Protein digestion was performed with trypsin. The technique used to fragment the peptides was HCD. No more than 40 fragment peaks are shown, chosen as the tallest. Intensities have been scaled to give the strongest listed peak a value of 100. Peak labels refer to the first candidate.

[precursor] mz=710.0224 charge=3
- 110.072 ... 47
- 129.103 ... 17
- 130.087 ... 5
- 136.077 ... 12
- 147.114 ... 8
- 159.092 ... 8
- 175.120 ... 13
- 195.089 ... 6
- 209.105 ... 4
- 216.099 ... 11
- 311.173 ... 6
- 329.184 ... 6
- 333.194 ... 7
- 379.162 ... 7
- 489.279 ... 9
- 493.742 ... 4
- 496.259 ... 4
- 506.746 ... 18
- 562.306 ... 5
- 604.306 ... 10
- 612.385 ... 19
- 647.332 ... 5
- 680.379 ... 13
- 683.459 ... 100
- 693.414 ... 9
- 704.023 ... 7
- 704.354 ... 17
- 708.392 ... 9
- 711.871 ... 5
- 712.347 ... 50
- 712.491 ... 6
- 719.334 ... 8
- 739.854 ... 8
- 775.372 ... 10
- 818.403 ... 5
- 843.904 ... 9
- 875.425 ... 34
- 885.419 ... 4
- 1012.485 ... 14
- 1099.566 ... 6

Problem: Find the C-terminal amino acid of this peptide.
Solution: It is arginine (R).

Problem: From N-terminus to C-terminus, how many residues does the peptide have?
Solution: Residue count: 19.

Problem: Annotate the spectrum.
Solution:
110.072  imm H
175.120  y1
195.089  internal-HG
209.105  internal-HA
216.099  b2
311.173  b3-H2O
329.184  b3
489.279  y4
493.742  b9-NH3++
506.746  y9++
562.306  b5-NH3
604.306  y5
704.023  precursor-H2O+++
704.354  precursor-NH3+++
719.334  y6
739.854  y13++
775.372  y14++
818.403  y7
843.904  y15++
875.425  y8
885.419  b8-NH3
1012.485  y9
1099.566  b10-NH3

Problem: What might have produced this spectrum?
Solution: QSLLHAHDTLHGVDDNISR (99%)

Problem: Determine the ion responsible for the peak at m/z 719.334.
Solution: mz=719.334; ion=y6; description=the last 6 residues (DDNISR), charge 1+

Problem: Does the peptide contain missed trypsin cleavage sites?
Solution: Missed sites: 0.

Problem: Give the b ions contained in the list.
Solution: b2 and b3.

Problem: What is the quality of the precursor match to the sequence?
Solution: Calculation gives m/z 710.0225, hence an error of -0.2 ppm.